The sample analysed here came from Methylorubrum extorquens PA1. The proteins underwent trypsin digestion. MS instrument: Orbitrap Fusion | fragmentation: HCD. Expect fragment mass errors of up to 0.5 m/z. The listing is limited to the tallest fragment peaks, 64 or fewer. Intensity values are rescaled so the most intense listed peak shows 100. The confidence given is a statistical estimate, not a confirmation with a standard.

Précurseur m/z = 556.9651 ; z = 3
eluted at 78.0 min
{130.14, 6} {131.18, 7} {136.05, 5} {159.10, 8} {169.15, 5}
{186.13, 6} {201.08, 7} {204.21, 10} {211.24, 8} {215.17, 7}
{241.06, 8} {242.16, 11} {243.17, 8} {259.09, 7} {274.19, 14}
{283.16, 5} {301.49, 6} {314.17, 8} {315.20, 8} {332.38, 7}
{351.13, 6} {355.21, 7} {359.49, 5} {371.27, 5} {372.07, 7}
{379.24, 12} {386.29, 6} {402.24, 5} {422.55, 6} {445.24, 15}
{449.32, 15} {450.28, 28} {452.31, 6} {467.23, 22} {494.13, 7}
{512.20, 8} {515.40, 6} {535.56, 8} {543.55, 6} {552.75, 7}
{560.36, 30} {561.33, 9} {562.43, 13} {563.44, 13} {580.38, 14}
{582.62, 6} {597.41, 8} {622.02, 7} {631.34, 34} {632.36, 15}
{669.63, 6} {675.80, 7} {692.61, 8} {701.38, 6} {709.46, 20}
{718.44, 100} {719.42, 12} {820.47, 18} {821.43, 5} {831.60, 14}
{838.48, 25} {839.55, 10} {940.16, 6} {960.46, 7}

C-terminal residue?
Lysine (K).

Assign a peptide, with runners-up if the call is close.
QIGPALEEISADLQGK
Confidence: 0.99

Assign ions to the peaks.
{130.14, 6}[y1-NH3+] {131.18, 7}[?] {136.05, 5}[?] {159.10, 8}[?] {169.15, 5}[?]
{186.13, 6}[y2-H2O+] {201.08, 7}[?] {204.21, 10}[y2+] {211.24, 8}[?] {215.17, 7}[?]
{241.06, 8}[?] {242.16, 11}[b2+] {243.17, 8}[?] {259.09, 7}[?] {274.19, 14}[?]
{283.16, 5}[?] {301.49, 6}[?] {314.17, 8}[y3-H2O+] {315.20, 8}[y3-NH3+] {332.38, 7}[y3+]
{351.13, 6}[?] {355.21, 7}[?] {359.49, 5}[?] {371.27, 5}[?] {372.07, 7}[?]
{379.24, 12}[b4-NH3+] {386.29, 6}[?] {402.24, 5}[?] {422.55, 6}[?] {445.24, 15}[y4+]
{449.32, 15}[b5-H2O+] {450.28, 28}[b5-NH3+] {452.31, 6}[?] {467.23, 22}[b5+] {494.13, 7}[?]
{512.20, 8}[?] {515.40, 6}[?] {535.56, 8}[?] {543.55, 6}[?] {552.75, 7}[?]
{560.36, 30}[y5+] {561.33, 9}[y5+ 13C] {562.43, 13}[b6-H2O+] {563.44, 13}[?] {580.38, 14}[b6+]
{582.62, 6}[?] {597.41, 8}[?] {622.02, 7}[?] {631.34, 34}[y6+] {632.36, 15}[y6+ 13C]
{669.63, 6}[?] {675.80, 7}[?] {692.61, 8}[?] {701.38, 6}[y7-NH3+] {709.46, 20}[b7+]
{718.44, 100}[y7+] {719.42, 12}[y7+ 13C] {820.47, 18}[b8-H2O+] {821.43, 5}[?] {831.60, 14}[y8+]
{838.48, 25}[b8+] {839.55, 10}[b8+ 13C] {940.16, 6}[?] {960.46, 7}[y9+]

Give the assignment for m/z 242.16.
m/z 242.16, ion b2+, the first 2 residues (QI), charge 1+.

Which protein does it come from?
Thioredoxin (trxA, A0A1S1P312), residues 36 to 51.

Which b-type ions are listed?
b2, b5, b6, b7 and b8.

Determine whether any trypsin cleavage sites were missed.
Missed cleavages: none.